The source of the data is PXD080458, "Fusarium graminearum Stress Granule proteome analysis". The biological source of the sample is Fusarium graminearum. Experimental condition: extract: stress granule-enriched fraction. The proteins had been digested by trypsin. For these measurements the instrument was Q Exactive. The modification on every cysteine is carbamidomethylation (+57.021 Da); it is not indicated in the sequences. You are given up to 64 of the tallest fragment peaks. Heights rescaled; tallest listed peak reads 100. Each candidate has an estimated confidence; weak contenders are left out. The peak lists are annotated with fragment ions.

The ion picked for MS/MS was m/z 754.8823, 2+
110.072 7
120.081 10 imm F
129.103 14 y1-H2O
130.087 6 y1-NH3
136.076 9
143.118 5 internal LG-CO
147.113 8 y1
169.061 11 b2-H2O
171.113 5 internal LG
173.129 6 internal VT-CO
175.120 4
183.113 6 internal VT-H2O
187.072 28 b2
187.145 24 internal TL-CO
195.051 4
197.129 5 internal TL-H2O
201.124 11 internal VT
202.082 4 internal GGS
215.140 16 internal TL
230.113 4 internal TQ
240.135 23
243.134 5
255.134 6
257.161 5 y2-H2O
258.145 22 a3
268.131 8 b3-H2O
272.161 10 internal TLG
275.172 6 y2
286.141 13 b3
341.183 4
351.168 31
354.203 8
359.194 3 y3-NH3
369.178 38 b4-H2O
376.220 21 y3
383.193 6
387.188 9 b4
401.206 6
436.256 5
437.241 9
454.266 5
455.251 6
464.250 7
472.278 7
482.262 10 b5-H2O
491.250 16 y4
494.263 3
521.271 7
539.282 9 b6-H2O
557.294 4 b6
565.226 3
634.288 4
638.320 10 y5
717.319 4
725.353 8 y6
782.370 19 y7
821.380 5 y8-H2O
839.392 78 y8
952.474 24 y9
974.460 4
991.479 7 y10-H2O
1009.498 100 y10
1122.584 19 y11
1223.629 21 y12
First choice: EGVTLGLGGSFDTQK
Reliability: 99%
Calculated mass: 1507.7518 Da
Share of listed intensity explained: 78%
Bonds covered: 13 of 14
Observed mass: 1507.750 Da
Order not fixed by the main ion series: E1-G2